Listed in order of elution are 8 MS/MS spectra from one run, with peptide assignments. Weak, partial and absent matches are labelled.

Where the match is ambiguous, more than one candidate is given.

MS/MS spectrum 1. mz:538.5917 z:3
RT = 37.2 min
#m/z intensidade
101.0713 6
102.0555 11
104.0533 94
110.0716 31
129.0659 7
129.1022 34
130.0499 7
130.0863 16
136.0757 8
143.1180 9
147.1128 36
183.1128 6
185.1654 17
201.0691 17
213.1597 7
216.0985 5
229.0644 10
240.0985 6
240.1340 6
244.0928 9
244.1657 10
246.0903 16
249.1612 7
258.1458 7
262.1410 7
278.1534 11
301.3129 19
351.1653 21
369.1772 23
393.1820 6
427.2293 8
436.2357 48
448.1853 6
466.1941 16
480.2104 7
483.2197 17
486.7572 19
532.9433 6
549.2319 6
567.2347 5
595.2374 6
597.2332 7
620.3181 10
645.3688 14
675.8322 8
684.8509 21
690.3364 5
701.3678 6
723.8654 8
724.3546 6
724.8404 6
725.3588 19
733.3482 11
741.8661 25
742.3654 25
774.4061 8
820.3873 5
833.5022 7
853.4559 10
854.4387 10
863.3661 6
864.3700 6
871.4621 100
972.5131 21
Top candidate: MNED[Dehydrated]GLTPEQRVDK
Estimated probability: 85%
Close rivals: another sequence or form, probability 15%
Precursor mass error: +1.1 ppm
Source protein: Visinin-like protein 1 (Vsnl1, P62761)
Residues: 140-153
Peak identities: y7 (871.46) | imm M (104.05) | y7^2 (436.24) | y1 (147.11) | y1-18 (129.10) | y13^2 isotope (742.37) | y13^2 (741.87) | int. D[Dehydrated]GLT (369.18) | y8 (972.51) | y12^2 (684.85) | y8^2 (486.76) | int. PEQRVD (725.36) | b2 (246.09) | y1-17 (130.09) | y5 (645.37) | y13-17^2 (733.35) | imm E (102.06) | y11^2 (620.32) | y7-17 (854.44) | b2-17 (229.06) | y7-18 (853.46) | int. NE (244.09) | y12-18^2 (675.83) | y6 (774.41) | y7-18^2 (427.23) | y2 (262.14) | imm Q (101.07) | int. NE-28 (216.10)

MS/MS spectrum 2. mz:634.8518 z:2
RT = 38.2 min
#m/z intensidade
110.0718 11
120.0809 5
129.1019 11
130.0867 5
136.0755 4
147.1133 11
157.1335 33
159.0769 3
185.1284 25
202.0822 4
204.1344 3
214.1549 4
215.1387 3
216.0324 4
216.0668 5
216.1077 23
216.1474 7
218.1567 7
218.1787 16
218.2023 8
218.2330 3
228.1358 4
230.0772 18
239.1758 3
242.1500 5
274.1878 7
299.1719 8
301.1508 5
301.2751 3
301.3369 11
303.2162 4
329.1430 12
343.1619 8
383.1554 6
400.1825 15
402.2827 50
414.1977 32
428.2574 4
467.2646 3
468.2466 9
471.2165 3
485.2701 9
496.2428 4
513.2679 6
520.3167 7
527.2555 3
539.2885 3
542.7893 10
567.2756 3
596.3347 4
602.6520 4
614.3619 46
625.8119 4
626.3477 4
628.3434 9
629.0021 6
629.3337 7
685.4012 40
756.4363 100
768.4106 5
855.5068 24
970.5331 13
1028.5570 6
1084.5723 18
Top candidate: ALNDVAAPDVRK
Estimated probability: 99%
Close rivals: n/a
Precursor mass error: +0.5 ppm
Source protein: Opioid binding protein/cell adhesion molecule-like (Opcml, G5E8G3)
Residues: 204-215
Peak identities: y7 (756.44) | y3 (402.28) | y5 (614.36) | y6 (685.40) | a2 (157.13) | b4 (414.20) | b2 (185.13) | y8 (855.51) | int. ND (230.08) | y10 (1084.57) | int. NDVA (400.18) | y9 (970.53) | y1 (147.11) | y1-18 (129.10) | y10^2 (542.79) | a5 (485.27) | b3 (299.17) | int. LND (343.16) | b5 (513.27) | int. VAA (242.15) | y1-17 (130.09) | int. ND-28 (202.08) | y8^2 (428.26) | y2 (303.22) | b5-17 (496.24) | int. LN (228.14) | b6-17 (567.28)

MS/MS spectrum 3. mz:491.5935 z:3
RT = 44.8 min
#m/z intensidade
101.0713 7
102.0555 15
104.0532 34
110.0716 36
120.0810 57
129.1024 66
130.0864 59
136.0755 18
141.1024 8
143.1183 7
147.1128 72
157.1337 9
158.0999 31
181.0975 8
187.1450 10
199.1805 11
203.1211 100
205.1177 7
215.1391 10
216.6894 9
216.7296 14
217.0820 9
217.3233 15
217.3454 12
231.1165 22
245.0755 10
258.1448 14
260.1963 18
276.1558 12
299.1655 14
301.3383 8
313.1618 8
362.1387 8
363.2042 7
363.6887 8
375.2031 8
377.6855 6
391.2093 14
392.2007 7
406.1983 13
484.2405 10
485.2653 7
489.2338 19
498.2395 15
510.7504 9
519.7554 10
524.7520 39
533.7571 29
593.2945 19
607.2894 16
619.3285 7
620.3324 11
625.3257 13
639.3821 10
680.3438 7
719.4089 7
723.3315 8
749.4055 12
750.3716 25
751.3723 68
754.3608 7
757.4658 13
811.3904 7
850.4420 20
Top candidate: IW[Dioxidation]RHEGPSAFLK
Estimated probability: 85%
Close rivals: another sequence or form, probability 15%
Precursor mass error: +1.0 ppm
Source protein: Mitochondrial glutamate carrier 1 (Slc25a22, Q9D6M3)
Residues: 275-286
Peak identities: y1 (147.11) | y1-18 (129.10) | y1-17 (130.09) | imm F (120.08) | b9-18^2 (524.75) | imm H (110.07) | b9^2 (533.76) | b8-18^2 (489.23) | y2 (260.20) | b10^2 (607.29) | b8^2 (498.24) | imm E (102.06) | b6^2 (406.20) | b4 (625.33) | b4^2 (313.16) | y11^2 (680.34) | b6 (811.39) | y7 (719.41) | b5 (754.36) | b5^2 (377.69)

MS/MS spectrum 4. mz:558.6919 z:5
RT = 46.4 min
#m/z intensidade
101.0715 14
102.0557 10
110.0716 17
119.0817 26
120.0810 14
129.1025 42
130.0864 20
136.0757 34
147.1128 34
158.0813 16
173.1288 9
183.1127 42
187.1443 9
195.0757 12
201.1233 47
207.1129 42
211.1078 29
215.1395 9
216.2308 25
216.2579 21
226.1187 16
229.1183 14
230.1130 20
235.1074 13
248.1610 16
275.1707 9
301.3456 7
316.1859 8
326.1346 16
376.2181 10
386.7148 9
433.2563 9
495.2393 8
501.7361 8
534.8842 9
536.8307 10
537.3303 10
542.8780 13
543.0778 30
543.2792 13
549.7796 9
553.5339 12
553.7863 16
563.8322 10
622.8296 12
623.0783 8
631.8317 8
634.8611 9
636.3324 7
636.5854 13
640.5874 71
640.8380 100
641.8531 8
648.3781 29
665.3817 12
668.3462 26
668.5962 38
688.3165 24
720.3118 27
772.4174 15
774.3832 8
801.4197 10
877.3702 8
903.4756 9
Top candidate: TQAQTREASTLIDRPAPQFERASSK at M+1
Estimated probability: 55%
Close rivals: another sequence or form, probability 45%
Peak identities: y1-18 (129.10) | y1 (147.11) | b6-18 (668.35) | y1-17 (130.09) | b2 (230.11) | imm F (120.08) | imm Q (101.07) | imm E (102.06) | y14^2 (801.42) | b12-18^2 (641.85)

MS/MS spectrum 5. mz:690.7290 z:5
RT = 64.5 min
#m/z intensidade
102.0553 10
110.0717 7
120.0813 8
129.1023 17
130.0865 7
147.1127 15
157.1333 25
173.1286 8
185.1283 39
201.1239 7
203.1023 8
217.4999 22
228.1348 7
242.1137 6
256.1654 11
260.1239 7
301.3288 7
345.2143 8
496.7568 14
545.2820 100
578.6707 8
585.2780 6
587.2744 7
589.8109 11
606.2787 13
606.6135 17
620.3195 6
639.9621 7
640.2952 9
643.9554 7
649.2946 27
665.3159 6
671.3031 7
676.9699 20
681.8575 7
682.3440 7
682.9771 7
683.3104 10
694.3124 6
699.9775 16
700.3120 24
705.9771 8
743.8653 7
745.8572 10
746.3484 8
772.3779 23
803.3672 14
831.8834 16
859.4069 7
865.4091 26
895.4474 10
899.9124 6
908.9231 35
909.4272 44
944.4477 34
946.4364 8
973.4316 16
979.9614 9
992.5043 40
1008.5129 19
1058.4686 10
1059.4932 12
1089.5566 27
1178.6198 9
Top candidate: KPSPFLSHSGDHEAN[Deamidated]GPGETSLNPPGFATATAEK
Estimated probability: 55%
Close rivals: another sequence or form, probability 45%
Peak identities: y11^2 (545.28) | b18^2 isotope (909.43) | y10 (992.50) | b18^2 (908.92) | y11 (1089.56) | b19^3 (649.29) | b18^3 isotope (606.61) | y1-18 (129.10) | b16^2 (831.88) | b19^2 (973.43) | y1 (147.11) | b15^2 (803.37) | y10^2 (496.76) | b18^3 (606.28) | y9 (895.45) | b14^2 (745.86) | b20^3 isotope (683.31) | b21-18^2 (1058.47) | imm E (102.06) | imm F (120.08) | int. LS-28 (173.13) | imm H (110.07) | b17^3 (587.27) | int. LN (228.13) | y1-17 (130.09) | b20^3 (682.98) | int. LS (201.12) | y6 (620.32) | b18-18^2 (899.91)

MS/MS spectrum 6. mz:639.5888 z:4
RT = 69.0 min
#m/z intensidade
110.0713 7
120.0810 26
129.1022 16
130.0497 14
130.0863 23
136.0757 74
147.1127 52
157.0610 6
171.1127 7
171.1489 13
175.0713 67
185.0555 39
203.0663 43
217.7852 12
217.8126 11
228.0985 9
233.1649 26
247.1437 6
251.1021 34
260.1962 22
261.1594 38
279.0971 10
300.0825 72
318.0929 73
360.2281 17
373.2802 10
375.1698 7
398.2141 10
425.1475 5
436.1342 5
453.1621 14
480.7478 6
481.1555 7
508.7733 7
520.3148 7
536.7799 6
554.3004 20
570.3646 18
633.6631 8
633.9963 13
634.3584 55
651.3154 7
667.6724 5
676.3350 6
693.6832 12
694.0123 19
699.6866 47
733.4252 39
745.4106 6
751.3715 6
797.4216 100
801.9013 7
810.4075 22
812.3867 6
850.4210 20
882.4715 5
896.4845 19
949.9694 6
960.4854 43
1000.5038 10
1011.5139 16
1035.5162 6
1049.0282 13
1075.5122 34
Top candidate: LFVVPTDESQARIPYARVNHN[Deamidated]K
Estimated probability: 80%
Close rivals: LFVVPTDESQARIPYARVN[Deamidated]HNK, probability 5%
Same sequence; the site is what is uncertain.
Source protein: 5'-3' exonuclease PLD3 (Pld3, O35405)
Residues: 395-416
Peak identities, assuming the first: imm Y (136.08) | y1 (147.11) | y18^3 (699.69) | b2 (261.16) | a2 (233.16) | imm F (120.08) | y1-17 (130.09) | b3 (360.23) | y1-18 (129.10) | y18^2 (1049.03) | y17^2 (1000.50) | imm H (110.07) | y16^2 (949.97)

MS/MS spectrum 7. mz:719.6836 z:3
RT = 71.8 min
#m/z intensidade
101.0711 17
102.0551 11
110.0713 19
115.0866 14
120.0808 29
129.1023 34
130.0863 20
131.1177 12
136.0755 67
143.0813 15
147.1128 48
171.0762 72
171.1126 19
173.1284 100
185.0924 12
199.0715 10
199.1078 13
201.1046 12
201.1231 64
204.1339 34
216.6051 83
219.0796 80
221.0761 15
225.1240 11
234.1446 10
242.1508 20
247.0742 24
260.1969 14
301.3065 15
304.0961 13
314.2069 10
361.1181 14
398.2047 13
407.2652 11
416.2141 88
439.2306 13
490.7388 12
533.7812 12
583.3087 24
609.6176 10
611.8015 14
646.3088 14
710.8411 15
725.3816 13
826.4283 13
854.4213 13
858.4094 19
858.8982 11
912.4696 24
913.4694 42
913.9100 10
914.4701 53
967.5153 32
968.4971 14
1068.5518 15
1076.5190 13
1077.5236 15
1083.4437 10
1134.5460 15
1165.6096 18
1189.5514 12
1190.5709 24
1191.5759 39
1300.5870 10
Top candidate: SILQCSENSEVISHTIPN[Deamidated]GK
Estimated probability: 90%
Close rivals: n/a
Precursor mass error: -6.0 ppm
Source protein: Sodium/myo-inositol cotransporter (Slc5a3, Q9JKZ2)
Residues: 571-590
Peak identities: a2 (173.13) | y4 (416.21) | b2 (201.12) | y1 (147.11) | y2 (204.13) | y1-18 (129.10) | y9 (967.52) | y1-17 (130.09) | imm H (110.07) | imm Q (101.07) | y4-18 (398.20) | int. ISHT (439.23) | imm E (102.06) | y17-17^2 (913.91) | b3 (314.21)

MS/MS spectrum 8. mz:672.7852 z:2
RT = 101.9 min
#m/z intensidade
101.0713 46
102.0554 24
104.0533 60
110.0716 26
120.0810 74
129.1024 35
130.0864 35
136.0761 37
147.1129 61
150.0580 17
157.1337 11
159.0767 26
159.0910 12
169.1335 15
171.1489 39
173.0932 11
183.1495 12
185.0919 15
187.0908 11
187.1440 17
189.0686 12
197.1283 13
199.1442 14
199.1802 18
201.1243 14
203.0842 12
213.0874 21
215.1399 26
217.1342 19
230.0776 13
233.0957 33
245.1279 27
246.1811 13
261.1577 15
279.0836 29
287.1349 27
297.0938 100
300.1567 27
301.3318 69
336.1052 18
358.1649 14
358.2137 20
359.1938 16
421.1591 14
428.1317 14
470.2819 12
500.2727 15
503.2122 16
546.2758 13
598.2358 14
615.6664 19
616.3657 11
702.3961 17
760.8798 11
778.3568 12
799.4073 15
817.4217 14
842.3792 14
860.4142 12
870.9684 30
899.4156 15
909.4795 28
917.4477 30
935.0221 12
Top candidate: TGQTDPFLGMM[Oxidation]M
Estimated probability: 95%
Close rivals: n/a
Precursor mass error: -0.1 ppm
Source protein: NAD-dependent protein deacetylase sirtuin-2 (Sirt2, Q8VDQ8)
Residues: 290-301
Peak identities: y2 (297.09) | imm F (120.08) | imm M (104.05) | imm Q (101.07) | y2-64 (233.10) | b9 (917.45) | y2-18 (279.08) | b3 (287.13) | b2 (159.08) | int. PFL (358.21) | int. GMM[Oxidation] (336.11) | y1 (150.06) | b5 (503.21) | b9-18 (899.42) | y4-64 (421.16) | y3 (428.13) | y5 (598.24) | int. PFLGM (546.28) | b8 (860.41)

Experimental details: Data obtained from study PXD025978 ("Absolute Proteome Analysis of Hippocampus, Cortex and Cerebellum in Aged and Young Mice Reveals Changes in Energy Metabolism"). Derived from Mus musculus. Conditions of this sample: strain: C57BL/10J; extract: SDS lysate, MED FASP LysC and trypsin digest. Digestion: trypsin. Setup: Q Exactive HF, HCD.